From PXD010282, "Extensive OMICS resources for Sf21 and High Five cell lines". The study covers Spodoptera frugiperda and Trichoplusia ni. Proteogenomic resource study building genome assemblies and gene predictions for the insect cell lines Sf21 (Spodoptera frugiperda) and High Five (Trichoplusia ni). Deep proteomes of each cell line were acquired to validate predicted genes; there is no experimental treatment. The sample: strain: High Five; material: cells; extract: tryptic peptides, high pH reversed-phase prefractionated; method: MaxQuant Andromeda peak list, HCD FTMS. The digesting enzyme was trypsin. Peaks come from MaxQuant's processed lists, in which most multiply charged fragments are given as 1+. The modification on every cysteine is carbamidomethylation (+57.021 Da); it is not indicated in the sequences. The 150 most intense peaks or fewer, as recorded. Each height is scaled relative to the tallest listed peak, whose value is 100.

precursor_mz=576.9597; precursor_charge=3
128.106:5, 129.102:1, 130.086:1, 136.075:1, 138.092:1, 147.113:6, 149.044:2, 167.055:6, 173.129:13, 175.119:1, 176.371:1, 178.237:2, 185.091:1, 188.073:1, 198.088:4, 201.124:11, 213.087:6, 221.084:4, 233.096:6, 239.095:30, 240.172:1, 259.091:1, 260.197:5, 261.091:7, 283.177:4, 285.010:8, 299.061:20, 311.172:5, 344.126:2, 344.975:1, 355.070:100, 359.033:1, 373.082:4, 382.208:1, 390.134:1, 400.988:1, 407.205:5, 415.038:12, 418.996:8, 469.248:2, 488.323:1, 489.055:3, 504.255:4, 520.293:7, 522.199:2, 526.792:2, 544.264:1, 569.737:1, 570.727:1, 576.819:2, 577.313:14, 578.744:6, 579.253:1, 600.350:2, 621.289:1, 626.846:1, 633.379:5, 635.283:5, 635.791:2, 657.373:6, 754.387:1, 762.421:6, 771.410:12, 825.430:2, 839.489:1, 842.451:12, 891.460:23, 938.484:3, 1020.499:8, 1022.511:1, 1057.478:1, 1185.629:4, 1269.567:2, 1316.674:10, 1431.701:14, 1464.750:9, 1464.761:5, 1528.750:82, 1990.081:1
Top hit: VTPDMAQM(ox)DHTLIIK 0.98
Modifications: oxidation on M8
Molecular formula: C74H125N19O24S2
Calculated monoisotopic mass: 1727.8586 Da
Error: -0.8 ppm
Matched intensity: 28%
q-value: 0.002
Stretches of unproven order: V1-T2, A6-I13
Fragment assignments:
147.113: y1
260.197: y2
1185.629: y10
1316.674: y11
1431.701: y12
1528.750: y13
201.124: b2
129.102: y1-H2O
130.086: y1-NH3
1464.750: y13-CH4SO
173.129: a2
344.126: internal PDM